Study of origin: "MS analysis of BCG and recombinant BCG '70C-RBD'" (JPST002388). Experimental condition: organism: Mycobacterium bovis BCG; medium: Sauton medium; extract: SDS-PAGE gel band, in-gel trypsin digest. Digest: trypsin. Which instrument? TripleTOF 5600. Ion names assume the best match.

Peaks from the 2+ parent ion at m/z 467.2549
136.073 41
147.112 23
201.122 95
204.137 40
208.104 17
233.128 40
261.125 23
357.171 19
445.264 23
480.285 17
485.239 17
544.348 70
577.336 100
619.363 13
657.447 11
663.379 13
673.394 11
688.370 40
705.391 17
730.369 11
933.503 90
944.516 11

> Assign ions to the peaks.
147.112 y1+ +K
204.137 y2+ +G
480.285 y4+ +YI
577.336 y5+ +P
705.391 y6+ +Q
357.171 b3+ +DLQ
730.369 b6+ +PYI
688.370 y6-NH3+
201.122 a2+
933.503 prec+
136.073 Y immonium

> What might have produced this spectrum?
DLQPYIGK
Match confidence: confident, 99%
Competing matches: none

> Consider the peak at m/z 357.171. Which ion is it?
The signal at m/z 357.171 is annotated b3+: the first 3 residues (DLQ), charge 1+.

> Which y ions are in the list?
y1, y2, y4, y5 and y6.

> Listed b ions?
b3 and b6.

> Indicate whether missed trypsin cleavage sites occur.
It has none.